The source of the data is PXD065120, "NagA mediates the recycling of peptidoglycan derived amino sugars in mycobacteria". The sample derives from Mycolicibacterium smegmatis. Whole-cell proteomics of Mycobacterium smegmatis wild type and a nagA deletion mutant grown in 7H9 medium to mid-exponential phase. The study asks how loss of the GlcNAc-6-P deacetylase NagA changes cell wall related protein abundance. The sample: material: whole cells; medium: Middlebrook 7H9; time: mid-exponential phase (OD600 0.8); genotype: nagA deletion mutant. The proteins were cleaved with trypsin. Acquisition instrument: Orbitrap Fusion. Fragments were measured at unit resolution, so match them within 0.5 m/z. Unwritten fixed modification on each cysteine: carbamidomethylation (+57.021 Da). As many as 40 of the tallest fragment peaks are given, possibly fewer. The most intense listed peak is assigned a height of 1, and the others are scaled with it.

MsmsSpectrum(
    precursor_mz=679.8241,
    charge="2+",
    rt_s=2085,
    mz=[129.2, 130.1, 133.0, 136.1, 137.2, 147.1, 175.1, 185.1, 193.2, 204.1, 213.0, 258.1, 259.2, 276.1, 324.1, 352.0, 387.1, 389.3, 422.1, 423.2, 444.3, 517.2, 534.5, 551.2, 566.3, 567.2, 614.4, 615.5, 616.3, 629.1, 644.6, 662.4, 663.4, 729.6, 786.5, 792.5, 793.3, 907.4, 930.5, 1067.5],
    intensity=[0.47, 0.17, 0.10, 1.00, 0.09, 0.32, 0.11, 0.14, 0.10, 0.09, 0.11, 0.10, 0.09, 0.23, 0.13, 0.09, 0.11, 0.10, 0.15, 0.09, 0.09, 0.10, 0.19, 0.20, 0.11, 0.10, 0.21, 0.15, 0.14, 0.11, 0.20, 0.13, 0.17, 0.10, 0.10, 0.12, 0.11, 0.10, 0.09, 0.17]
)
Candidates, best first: {"AGYCDLKEFQK": 0.99}
Modifications: only the fixed ones; Chemical formula: C60H91N15O19S; Monoisotopic mass: 1357.6336 Da; Error: +0.0 ppm; Explained intensity: 48%; Bonds covered: 8 of 10; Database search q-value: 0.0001; Protein match: Uncharacterized oxidoreductase MSMEG_1603/MSMEI_1564 (MSMEG_1603, A0QSU4); Protein positions: 358-368; Observed mass: 1357.634 Da
Annotated peaks:
mz,ion
136.1,Y immonium
129.2,b2
147.1,y1
551.2,y4
644.6,y10²⁺
534.5,y8²⁺
1067.5,y8
422.1,y3
662.4,b6-H2O or y5-NH3
792.5,y6
907.4,y7
258.1,y2-NH3